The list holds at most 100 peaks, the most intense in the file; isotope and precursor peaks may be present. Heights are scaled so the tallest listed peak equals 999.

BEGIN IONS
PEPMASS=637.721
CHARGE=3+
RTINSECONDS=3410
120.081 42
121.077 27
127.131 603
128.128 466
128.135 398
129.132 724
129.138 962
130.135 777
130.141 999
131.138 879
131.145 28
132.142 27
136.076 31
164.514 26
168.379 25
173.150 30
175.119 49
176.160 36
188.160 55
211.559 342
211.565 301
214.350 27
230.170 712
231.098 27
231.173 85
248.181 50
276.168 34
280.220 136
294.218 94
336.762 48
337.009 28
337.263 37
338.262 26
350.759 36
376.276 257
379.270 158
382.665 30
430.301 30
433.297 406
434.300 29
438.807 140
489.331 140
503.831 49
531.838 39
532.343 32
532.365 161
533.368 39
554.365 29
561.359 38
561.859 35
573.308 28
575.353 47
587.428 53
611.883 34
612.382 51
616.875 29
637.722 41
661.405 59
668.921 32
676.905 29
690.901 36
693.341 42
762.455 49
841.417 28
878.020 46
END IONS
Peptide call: (tmt)-K(tmt)IGFTGSTEVGK(tmt) (firm)
Mods: a TMT 6/10/11-plex tag on the N-terminus, a TMT 6/10/11-plex tag on K1 and a TMT 6/10/11-plex tag on K12; Elemental formula: C78[13C]12H150N17[15N]3O24; From protein: Cytosolic 10-formyltetrahydrofolate dehydrogenase (Aldh1l1, Q8R0Y6); Residues: 645-656; Species: Mus musculus; Precursor neutral mass: 1910.141 Da; Order not fixed by the main ion series: F4-G6
What each peak is:
120.081: Imm-F
127.131: tag reporter
128.128: tag reporter
128.135: tag reporter
129.132: tag reporter
129.138: tag reporter
130.135: tag reporter
130.141: tag reporter
131.138: tag reporter
131.145: tag reporter
132.142: tag reporter isotope
230.170: intact tag
231.173: intact tag isotope
294.218: b1++
350.759: b2++
376.276: y1
379.270: b3++
433.297: y2
434.300: y2 isotope
531.838: b6++
532.343: b6++ isotope
532.365: y3
533.368: y3 isotope
575.353: b7++
587.428: b1
616.875: b8-H2O++
637.722: prec+++
661.405: y4
762.455: y5

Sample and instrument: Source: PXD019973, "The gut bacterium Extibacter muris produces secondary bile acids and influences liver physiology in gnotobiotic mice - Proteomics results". The sample originates from Mus musculus. Recorded for this sample: material: liver. Protease used: trypsin. The instrument used was Q Exactive HF.